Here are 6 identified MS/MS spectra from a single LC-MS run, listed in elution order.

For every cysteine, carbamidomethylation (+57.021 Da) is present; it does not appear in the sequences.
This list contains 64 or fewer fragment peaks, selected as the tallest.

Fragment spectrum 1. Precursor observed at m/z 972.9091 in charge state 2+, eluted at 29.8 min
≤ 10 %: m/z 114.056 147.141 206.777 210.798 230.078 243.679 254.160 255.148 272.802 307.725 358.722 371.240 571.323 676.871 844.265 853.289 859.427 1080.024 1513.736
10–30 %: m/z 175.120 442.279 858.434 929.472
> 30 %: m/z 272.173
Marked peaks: y(1) 175.120, y(2) 272.173, y(3) 371.240, y(4) 442.279, y(5) 571.323, y(8) 858.434, y(9) 929.472, b(1) 114.056, y(2)-H2O 254.160, y(2)-NH3 255.148, int(ND) 230.078
Matches:
1. (+42.01)-ANDGEGGDEEAGTEEAVPR	0.90
Protein match: Cdc42 effector protein 4 (CDC42EP4, Q9H3Q1)

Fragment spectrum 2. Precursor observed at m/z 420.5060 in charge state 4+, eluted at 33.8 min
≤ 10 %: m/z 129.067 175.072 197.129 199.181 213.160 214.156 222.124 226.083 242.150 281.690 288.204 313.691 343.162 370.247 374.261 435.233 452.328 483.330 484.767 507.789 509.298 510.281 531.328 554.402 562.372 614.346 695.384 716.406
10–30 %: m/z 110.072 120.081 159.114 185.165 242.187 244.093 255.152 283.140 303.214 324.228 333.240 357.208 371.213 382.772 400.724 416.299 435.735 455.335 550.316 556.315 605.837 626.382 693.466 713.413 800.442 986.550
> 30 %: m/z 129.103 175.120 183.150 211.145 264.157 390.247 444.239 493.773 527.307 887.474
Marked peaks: y(1) 175.120, y(2) 303.214, y(3) 390.247, y(4) 527.307, y(4)++ 264.157, y(5) 626.382, y(5)++ 313.691, y(6) 713.413, y(6)++ 357.208, y(7) 800.442, y(7)++ 400.724, y(8) 887.474, y(8)++ 444.239, y(9) 986.550, y(9)++ 493.773, y(10)++ 550.316, y(11)++ 614.346, b(2) 211.145, b(3) 324.228, b(4) 452.328, b(6) 693.466, y(4)-H2O 509.298, y(4)-NH3 510.281, y(4)-H2O++ 255.152, y(8)-H2O++ 435.233, y(9)-H2O++ 484.767, y(11)-NH3++ 605.837, b(5)-H2O 562.372, b(5)-H2O++ 281.690, a(2) 183.150, int(SS) 175.072, int(LV-CO) 185.165, int(LV) 213.160, int(QL-CO) 214.156, int(QL) 242.150, int(LK) 242.187, int(LKQ) 370.247, int(ILKQ) 483.330, immonium H 110.072
Matches:
1. PILKQLVSSSVHSKR	0.99
Protein match: Cdc42 effector protein 4 (CDC42EP4, Q9H3Q1)

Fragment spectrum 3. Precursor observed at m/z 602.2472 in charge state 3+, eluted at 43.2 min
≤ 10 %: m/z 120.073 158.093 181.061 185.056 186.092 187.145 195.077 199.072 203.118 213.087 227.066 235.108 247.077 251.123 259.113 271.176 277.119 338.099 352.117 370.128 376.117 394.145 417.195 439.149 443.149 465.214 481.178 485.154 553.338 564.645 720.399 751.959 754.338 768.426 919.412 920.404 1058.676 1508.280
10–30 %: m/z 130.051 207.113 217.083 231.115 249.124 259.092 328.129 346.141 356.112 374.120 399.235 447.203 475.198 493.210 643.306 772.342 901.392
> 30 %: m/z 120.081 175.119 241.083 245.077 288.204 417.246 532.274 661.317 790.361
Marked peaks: y(1) 175.119, y(2) 288.204, y(3) 417.246, y(4) 532.274, y(5) 661.317, y(6) 790.361, b(2) 277.119, y(1)-NH3 158.093, y(2)-NH3 271.176, y(3)-H2O 399.235, y(5)-H2O 643.306, y(6)-H2O 772.342, y(7)-H2O 901.392, b(3)-H2O 346.141, b(4)-H2O 493.210, a(2) 249.124, int(FS-CO) 207.113, int(DE-CO) 217.083, int(DE-H2O) 227.066, int(FS) 235.108, int(EE-H2O) 241.083, int(DE) 245.077, int(MD) 247.077, int(EE) 259.092, int(DEE-H2O) 356.112, int(DEE) 374.120, int(MDE) 376.117, int(FMD) 394.145, int(SFMD) 481.178, immonium F 120.081
Matches:
1. EFSFMDEEEEDEIR	0.99
Protein match: Cdc42 effector protein 4 (CDC42EP4, Q9H3Q1)

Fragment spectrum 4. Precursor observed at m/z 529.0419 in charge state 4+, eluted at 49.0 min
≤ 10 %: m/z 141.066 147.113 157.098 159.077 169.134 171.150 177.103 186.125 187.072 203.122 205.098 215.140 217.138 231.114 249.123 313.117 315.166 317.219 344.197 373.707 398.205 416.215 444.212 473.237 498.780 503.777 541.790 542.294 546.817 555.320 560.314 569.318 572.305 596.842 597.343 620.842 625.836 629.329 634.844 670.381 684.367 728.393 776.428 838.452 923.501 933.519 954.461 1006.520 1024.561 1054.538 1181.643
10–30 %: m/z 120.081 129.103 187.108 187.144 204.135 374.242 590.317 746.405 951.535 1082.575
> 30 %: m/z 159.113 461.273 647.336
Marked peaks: y(1) 147.113, y(2) 204.135, y(3) 317.219, y(3)++ 159.113, y(4) 374.242, y(5) 461.273, y(6) 590.317, y(7) 647.336, y(8) 746.405, y(8)++ 373.707, b(2) 187.108, b(7) 776.428, b(8) 923.501, b(9) 1024.561, b(10)++ 569.318, b(11)++ 634.844, b(12)++ 684.367, y(1)-H2O 129.103, y(2)-H2O 186.125, y(6)-H2O 572.305, y(7)-H2O 629.329, y(7)-H2O++ 315.166, y(8)-H2O 728.393, b(9)-H2O++ 503.777, b(10)-H2O++ 560.314, b(11)-H2O++ 625.836, int(VG) 157.098, int(GE-CO) 159.077, int(GF-CO) 177.103, int(GE) 187.072, int(TL-CO) 187.144, int(GF) 205.098, int(TL) 215.140, int(FT-H2O) 231.114, int(FT) 249.123, immonium F 120.081
Matches:
1. SVKKGFEFTLMVVGESGLGK	0.99
Protein match: Septin-2 (SEPTIN2, Q15019)

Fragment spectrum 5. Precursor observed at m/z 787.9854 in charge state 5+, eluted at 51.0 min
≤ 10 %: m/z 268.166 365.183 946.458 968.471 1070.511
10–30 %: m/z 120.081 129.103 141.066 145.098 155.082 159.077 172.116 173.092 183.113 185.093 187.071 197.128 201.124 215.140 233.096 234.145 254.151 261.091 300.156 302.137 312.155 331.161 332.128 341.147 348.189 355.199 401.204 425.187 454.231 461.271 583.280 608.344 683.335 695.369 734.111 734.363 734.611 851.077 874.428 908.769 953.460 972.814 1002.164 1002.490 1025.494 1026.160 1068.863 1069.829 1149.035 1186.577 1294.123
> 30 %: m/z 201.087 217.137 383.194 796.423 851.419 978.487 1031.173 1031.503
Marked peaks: y(2) 234.145, y(3) 348.189, y(4) 461.271, y(5) 608.344, y(6) 695.369, y(7) 796.423, y(9) 968.471, y(11) 1186.577, y(23)+++ 851.077, y(27)+++ 978.487, y(28)+++ 1002.164, y(29)+++ 1031.173, y(30)+++ 1068.863, b(2) 187.071, b(3) 300.156, b(4) 401.204, y(1)-H2O 129.103, y(3)-NH3 331.161, b(4)-H2O 383.194, b(5)-H2O 454.231, b(6)-H2O 583.280, a(2) 159.077, int(PLG) 268.166, int(TAE) 302.137, int(AEM) 332.128, immonium F 120.081, y(23)+++ isotope 851.419, y(28)+++ isotope 1002.490, y(29)+++ isotope 1031.503
Matches:
1. ADLTAEMISAPLGDFRHTMHVGRAGDAFGDTSFLNSK	0.90
Protein match: Cdc42 effector protein 4 (CDC42EP4, Q9H3Q1)

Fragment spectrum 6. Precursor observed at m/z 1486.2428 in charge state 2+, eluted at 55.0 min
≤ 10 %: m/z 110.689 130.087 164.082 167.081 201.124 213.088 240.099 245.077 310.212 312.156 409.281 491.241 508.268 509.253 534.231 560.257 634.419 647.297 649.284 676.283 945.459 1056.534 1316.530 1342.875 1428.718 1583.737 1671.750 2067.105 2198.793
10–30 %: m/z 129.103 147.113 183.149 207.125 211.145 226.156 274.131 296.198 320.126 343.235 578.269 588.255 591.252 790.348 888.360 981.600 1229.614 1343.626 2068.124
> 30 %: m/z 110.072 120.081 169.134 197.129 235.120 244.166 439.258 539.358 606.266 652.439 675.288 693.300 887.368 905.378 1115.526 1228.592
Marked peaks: y(1) 147.113, y(2) 244.166, y(3) 343.235, y(5) 539.358, y(6) 652.439, y(9) 981.600, y(19) 2067.105, y(28)++ 1428.718, b(7) 606.266, b(8) 693.300, b(9) 790.348, b(10) 905.378, b(12) 1115.526, b(13) 1228.592, b(14) 1343.626, b(17) 1671.750, y(1)-H2O 129.103, y(1)-NH3 130.087, y(2)-H2O 226.156, b(7)-H2O 588.255, b(8)-H2O 675.288, b(10)-H2O 887.368, b(10)-NH3 888.360, a(7) 578.269, int(PV-CO) 169.134, int(PL-CO) 183.149, int(PV) 197.129, int(PH-CO) 207.125, int(PL) 211.145, int(PD) 213.088, int(PH) 235.120, int(DE) 245.077, int(PVV) 296.198, int(LPV) 310.212, int(FGD) 320.126, int(LPVV) 409.281, int(DPLL) 439.258, int(PHSPD) 534.231, immonium H 110.072, immonium F 120.081
Matches:
1. N(+0.98)GAAGPHSPDPLLDEQAFGDLTDLPVVPK	0.99
Protein match: Cdc42 effector protein 4 (CDC42EP4, Q9H3Q1)

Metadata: The biological source of the sample is Homo sapiens. The peptides come from proteins digested with trypsin. The fragmentation method was HCD.